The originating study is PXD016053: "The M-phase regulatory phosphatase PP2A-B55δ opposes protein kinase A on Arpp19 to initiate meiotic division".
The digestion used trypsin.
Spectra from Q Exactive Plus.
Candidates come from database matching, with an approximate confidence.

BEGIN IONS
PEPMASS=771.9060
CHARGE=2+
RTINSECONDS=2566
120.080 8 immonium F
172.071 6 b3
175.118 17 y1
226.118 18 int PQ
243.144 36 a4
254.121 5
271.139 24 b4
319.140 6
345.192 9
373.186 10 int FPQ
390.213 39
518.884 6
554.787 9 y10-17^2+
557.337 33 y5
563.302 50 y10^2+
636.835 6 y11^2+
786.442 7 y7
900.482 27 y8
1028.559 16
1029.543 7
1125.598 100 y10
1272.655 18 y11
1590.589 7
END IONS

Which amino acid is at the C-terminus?
That is arginine (R).

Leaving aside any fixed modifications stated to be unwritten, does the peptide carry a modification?
No, nothing to report.

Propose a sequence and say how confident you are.
GGGVFPQNTQPVSVR (99%)